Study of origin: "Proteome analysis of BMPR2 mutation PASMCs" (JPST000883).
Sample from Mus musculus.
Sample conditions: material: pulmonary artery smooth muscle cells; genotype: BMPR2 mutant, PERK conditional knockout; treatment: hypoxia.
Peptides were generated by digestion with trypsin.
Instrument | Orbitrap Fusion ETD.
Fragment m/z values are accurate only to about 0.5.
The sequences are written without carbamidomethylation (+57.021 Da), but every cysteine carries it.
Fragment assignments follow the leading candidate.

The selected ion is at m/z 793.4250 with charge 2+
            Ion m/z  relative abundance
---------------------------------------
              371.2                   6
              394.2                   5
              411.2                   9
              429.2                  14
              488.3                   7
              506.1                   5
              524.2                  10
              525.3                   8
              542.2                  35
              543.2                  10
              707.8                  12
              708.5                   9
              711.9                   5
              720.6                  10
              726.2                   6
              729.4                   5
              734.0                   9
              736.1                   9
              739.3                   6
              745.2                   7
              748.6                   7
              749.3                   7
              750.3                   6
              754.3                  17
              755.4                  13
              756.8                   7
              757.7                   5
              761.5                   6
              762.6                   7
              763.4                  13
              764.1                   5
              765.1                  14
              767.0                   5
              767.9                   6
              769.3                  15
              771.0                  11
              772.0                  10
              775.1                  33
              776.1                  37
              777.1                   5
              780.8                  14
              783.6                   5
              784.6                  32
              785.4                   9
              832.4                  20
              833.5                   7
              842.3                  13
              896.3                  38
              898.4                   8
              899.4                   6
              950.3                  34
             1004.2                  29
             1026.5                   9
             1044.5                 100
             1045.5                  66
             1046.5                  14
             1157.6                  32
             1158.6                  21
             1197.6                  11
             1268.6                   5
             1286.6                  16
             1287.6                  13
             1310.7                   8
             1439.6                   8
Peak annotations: 488.3 (y4), 832.4 (y7), 1044.5 (y9), 1157.6 (y10), 1286.6 (y11), 707.8 (y12^2+), 765.1 (y13^2+), 429.2 (b4), 542.2 (b5), 754.3 (b7), 1197.6 (b11), 1310.7 (b12), 1439.6 (b13), 720.6 (b13^2+), 371.2 (y3-H2O), 1026.5 (y9-H2O), 1268.6 (y11-H2O), 411.2 (b4-H2O), 524.2 (b5-H2O), 784.6 (precursor-H2O^2+), 543.2 (b5 M+1), 833.5 (y7 M+1), 1045.5 (y9 M+1), 1158.6 (y10 M+1), 1287.6 (y11 M+1)
Suggested sequence: GNKELPDSKEVLEK - 99%
Mods: none
Calculated mass: 1584.8359 Da
Precursor error: -0.3 ppm
Explained intensity: 53%
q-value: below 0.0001
Protein's organism: Mus musculus
Residues whose order the peaks leave open: P6-D7, S8-E10